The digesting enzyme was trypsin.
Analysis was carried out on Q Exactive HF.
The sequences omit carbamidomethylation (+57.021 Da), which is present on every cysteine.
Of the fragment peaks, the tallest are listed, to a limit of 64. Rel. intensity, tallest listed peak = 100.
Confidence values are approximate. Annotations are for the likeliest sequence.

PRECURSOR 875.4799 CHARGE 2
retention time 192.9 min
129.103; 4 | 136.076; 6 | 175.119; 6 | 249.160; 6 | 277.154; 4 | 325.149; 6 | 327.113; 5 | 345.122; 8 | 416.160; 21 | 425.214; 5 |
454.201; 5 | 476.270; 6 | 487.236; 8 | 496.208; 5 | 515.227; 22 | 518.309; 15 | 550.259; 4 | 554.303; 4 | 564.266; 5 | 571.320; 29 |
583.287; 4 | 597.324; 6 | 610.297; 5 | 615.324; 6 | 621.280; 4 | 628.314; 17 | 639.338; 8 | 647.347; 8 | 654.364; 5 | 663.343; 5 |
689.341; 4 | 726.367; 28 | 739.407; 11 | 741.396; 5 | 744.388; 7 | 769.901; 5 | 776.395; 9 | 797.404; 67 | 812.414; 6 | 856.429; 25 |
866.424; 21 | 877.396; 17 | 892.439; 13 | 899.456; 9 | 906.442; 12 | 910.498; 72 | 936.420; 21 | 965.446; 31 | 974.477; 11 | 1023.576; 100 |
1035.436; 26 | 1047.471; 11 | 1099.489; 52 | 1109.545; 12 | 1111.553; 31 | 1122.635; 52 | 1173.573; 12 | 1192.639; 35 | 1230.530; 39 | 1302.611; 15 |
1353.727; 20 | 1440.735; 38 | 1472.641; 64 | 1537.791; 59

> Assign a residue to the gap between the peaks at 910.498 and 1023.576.
A residue mass of 113.084, that of leucine or isoleucine (L/I), matches the observed gap of 113.078.

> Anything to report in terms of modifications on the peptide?
None.

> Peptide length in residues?
16 residues.

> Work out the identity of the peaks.
- 476.27: y4
- 639.34: y5
- 726.37: y6
- 797.40: y7
- 910.50: y8
- 1023.58: y9
- 1122.64: y10
- 1353.73: y12
- 1440.74: y13
- 1537.79: y14
- 628.31: b6
- 129.10: y1-H2O
- 610.30: b6-H2O
- 327.11: internal PSC-H2O
- 345.12: internal PSC
- 416.16: internal PSCA
- 515.23: internal PSCAV
- 136.08: immonium Y

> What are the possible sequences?
IVPSCAVLLASYEVTK
Confidence: 0.99

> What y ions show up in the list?
y4, y5, y6, y7, y8, y9, y10, y12, y13 and y14.